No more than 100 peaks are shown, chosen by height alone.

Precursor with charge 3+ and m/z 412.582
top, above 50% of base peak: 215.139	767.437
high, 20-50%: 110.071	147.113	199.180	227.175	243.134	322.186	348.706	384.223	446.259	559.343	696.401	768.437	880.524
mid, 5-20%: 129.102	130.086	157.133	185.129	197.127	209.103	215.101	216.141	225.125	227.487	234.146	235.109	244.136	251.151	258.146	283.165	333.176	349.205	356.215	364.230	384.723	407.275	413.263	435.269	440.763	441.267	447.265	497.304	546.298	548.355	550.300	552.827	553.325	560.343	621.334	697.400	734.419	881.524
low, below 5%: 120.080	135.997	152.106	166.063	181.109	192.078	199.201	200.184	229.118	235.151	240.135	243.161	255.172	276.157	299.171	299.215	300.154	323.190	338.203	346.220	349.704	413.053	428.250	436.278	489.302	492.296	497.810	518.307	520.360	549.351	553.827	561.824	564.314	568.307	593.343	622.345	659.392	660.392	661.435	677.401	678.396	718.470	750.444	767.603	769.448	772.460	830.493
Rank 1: LELLAHLLGEK
Estimated confidence: 99%
Modified residues: none
Intensity explained: 82%
Backbone bonds with an ion: 10 of 10
Source protein: Glutathione S-transferase kappa (GSTK1, A0AAA9TW47)
Location: 203-213
Protein's organism: Bos taurus
Measured neutral mass: 1234.724 Da
Residues the ladder does not order: none
Matched peaks:
imm H	110.07
y(1)-18	129.10
y(1)-17	130.09
y(1)	147.11
int(LA-28)	157.13
int(AH-28)	181.11
int(LA)	185.13
int(LL-28)	199.18
int(LL-28) iso1	200.18
int(AH)	209.10
a(2)	215.14
a(2) iso1	216.14
b(2)-18	225.13
int(LL)	227.18
b(2)	243.13
b(2) iso1	244.14
int(HL)	251.15
y(2)-18	258.15
y(2)	276.16
int(LGE)	300.15
int(LAH)	322.19
int(LAH) iso1	323.19
y(3)	333.18
b(3)-18	338.20
y(6)^2+	348.71
y(6)^2+ iso1	349.21
y(6)^2+ iso2	349.70
b(3)	356.22
int(HLL)	364.23
y(7)^2+	384.22
y(7)^2+ iso1	384.72
y(4)-18	428.25
int(LLAH)	435.27
y(8)^2+	440.76
y(8)^2+ iso1	441.27
y(4)	446.26
y(4) iso1	447.27
y(9)^2+	497.30
y(9)^2+ iso1	497.81
y(10)-18^2+	552.83
y(10)-18^2+ iso1	553.33
y(10)-18^2+ iso2	553.83
y(5)	559.34
y(5) iso1	560.34
y(10)^2+	561.82
b(6)-18	659.39
b(6)-18 iso1	660.39
b(6)	677.40
y(6)-18	678.40
y(6)	696.40
y(6) iso1	697.40
y(7)	767.44
y(7) iso1	768.44
y(7) iso2	769.45
b(7)-18	772.46
y(8)	880.52
y(8) iso1	881.52

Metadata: The sample derives from Bos taurus. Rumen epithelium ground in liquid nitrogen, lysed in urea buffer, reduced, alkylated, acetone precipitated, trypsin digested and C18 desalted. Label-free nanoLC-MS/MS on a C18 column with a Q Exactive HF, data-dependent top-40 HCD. Sample conditions: strain: Holstein; material: rumen epithelium. Enzymatic digestion was performed using trypsin. Recorded with HCD fragmentation (instrument: Q Exactive HF).